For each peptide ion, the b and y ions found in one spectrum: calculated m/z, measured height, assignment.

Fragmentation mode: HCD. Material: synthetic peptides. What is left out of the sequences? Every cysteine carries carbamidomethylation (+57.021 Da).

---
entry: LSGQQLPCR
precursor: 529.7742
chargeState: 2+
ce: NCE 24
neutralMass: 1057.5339
productMz: [175.119, 201.123, 335.150, 337.176, 386.203, 401.205, 429.716, 432.202, 473.232, 514.262, 545.286, 627.346, 673.345, 801.404, 858.425, 945.457]
relInt: [4, 18, 3, 2, 11, 3, 10, 100, 12, 15, 32, 16, 32, 3, 25, 12]
ann: ["y1", "b2", "y2", "y5^2", "b4", "y6^2", "y7^2", "y3", "y8^2", "b5", "y4", "b6", "y5", "y6", "y7", "y8"]

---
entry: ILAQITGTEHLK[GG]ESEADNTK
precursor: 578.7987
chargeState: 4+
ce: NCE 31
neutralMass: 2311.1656
productMz: [147.113, 227.175, 248.160, 298.213, 362.203, 426.271, 477.230, 539.355, 548.267, 568.265, 591.947, 624.807, 677.310, 693.336, 757.858, 764.342, 808.382, 836.892, 887.416, 893.385, 943.958, 1007.987, 1043.506, 1135.523, 1248.607, 1385.666]
relInt: [7, 34, 7, 5, 8, 10, 9, 2, 19, 3, 5, 3, 9, 17, 9, 15, 12, 56, 100, 13, 67, 3, 4, 11, 7, 3]
ann: ["y1", "b2", "y2", "b3", "y3", "b4", "y4", "b5", "y5", "y9^2", "y15^3", "y10^2", "y6", "y11^2", "y12^2", "y7", "y13^2", "y14^2", "y15^2", "y8", "y16^2", "y17^2", "y18^2", "y9", "y10", "y11"]

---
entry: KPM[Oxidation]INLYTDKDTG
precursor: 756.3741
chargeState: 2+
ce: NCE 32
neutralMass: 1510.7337
productMz: [177.087, 226.155, 292.114, 373.190, 420.209, 486.274, 489.260, 535.236, 600.317, 610.821, 668.334, 692.327, 713.401, 718.858, 799.347, 876.465, 912.431, 977.512, 1026.474, 1092.539, 1139.558, 1286.593, 1383.646]
relInt: [13, 28, 5, 8, 40, 10, 5, 18, 13, 3, 100, 17, 33, 25, 15, 27, 5, 15, 7, 32, 5, 2, 3]
ann: ["y2", "b2", "y3", "b3", "y4", "b4", "b8^2", "y5", "b5", "b10^2", "b11^2", "y12^2", "b6", "b12^2", "y7", "b7", "y8", "b8", "y9", "b9", "y10", "y11", "y12"]

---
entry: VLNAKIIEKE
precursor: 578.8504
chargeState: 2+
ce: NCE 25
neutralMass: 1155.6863
productMz: [148.060, 213.160, 276.155, 327.203, 398.240, 405.198, 472.774, 505.324, 518.282, 526.335, 529.316, 631.366, 639.419, 759.461, 830.498, 944.541]
relInt: [100, 90, 58, 34, 20, 25, 95, 48, 20, 9, 72, 24, 29, 21, 20, 92]
ann: ["y1", "b2", "y2", "b3", "b4", "y3", "y8^2", "b9^2", "y4", "b5", "y9^2", "y5", "b6", "y6", "y7", "y8"]

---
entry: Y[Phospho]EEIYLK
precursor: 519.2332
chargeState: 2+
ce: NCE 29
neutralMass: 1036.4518
productMz: [147.113, 260.197, 373.080, 423.260, 502.122, 536.344, 615.206, 665.387, 778.270, 794.429]
relInt: [90, 62, 73, 99, 26, 41, 15, 100, 6, 20]
ann: ["y1", "y2", "b2", "y3", "b3", "y4", "b4", "y5", "b5", "y6"]